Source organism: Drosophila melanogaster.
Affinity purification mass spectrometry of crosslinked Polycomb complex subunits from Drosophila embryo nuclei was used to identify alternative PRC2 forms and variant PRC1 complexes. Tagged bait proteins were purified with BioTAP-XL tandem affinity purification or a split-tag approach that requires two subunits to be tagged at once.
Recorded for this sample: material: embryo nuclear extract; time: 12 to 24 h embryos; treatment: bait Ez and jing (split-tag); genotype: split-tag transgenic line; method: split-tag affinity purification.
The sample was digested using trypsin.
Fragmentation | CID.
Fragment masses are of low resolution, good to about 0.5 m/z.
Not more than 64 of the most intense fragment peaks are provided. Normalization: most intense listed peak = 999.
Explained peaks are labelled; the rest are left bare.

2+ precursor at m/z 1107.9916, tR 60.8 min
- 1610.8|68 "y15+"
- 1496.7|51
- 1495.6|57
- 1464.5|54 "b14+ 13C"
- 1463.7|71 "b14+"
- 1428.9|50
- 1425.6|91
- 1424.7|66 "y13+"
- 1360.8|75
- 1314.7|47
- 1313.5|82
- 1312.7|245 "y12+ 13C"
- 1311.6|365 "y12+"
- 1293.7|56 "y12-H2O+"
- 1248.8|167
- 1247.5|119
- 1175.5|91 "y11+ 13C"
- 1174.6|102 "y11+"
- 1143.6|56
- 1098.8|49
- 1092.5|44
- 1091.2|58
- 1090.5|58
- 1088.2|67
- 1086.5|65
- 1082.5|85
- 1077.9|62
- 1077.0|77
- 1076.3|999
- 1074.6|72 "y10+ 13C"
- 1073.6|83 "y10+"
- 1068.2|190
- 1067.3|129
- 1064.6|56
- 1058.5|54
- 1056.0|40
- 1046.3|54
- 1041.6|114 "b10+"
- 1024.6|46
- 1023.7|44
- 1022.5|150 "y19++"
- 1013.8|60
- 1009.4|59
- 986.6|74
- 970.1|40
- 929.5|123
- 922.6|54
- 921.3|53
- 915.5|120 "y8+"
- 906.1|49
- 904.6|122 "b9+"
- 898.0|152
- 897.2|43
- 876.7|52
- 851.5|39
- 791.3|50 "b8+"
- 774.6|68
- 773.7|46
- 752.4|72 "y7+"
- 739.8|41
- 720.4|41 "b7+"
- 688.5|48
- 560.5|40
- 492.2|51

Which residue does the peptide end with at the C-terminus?
Arginine, symbol R.

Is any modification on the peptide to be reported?
Yes, this peptide carries oxidation on M16.

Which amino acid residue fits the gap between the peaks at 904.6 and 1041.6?
The observed gap, 137.0, agrees with the residue mass of histidine (H), 137.1.

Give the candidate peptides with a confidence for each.
GDADFVDAIHTSAYGM[+15.9949]GTSQR
Confidence in the match: secure